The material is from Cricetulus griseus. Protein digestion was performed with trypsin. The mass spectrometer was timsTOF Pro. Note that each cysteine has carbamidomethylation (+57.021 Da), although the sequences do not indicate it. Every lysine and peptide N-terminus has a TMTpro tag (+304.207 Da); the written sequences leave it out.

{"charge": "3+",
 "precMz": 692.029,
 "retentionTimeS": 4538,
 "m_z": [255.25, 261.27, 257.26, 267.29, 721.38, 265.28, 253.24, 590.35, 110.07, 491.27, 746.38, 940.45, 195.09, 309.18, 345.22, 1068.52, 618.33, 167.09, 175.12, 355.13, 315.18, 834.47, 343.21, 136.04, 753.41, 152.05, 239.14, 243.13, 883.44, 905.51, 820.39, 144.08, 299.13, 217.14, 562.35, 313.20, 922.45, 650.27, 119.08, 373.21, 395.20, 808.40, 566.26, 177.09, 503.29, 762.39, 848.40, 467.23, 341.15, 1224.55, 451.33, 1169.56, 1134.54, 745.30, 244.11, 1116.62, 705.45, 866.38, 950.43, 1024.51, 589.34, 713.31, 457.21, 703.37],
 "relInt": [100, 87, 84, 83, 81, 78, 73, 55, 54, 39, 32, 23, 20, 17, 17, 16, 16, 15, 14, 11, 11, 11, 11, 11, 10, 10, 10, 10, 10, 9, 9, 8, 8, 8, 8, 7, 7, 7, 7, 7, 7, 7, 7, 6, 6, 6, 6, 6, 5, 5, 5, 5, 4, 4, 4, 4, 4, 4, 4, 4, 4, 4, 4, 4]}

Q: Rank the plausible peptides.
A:
1) ADVMIATQGHQDQSIR 0.99

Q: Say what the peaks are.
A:
721.38 → b4
590.35 → b3
110.07 → imm H
491.27 → b2
746.38 → y6
940.45 → y8
1068.52 → y9
618.33 → y5
834.47 → b5
883.44 → y7
905.51 → b6
562.35 → a3
922.45 → y8-18
503.29 → y4
1169.56 → y10
1116.62 → b8-18
703.37 → b4-18

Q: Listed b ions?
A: b2, b3, b4, b5 and b6.